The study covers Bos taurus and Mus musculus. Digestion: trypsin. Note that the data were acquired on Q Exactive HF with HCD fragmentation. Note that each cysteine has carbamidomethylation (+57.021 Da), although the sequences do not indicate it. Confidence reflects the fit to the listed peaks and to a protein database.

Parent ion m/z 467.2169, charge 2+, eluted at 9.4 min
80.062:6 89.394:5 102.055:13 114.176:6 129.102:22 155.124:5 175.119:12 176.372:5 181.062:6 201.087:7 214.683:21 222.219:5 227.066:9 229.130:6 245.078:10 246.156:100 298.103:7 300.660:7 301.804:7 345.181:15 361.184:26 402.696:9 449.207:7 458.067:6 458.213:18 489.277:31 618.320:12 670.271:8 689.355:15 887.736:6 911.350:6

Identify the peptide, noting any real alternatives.
1) EDAEKDAR (confidence 0.99)

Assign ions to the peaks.
246.156 (y2), 489.277 (y4), 361.184 (y3), 458.213 (p-18^2+), 345.181 (y6^2+), 689.355 (y6), 102.055 (a1), 618.320 (y5), 175.119 (y1), 245.078 (b2), 227.066 (b2-18), 402.696 (y7^2+), 670.271 (b6-18), 201.087 (int AE), 298.103 (b3-18), 300.660 (y5-18^2+), 229.130 (y2-17)

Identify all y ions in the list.
y1, y2, y3, y4, y5, y6 and y7.

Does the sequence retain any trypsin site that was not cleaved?
The missed-cleavage count is 1, with no cut after K5.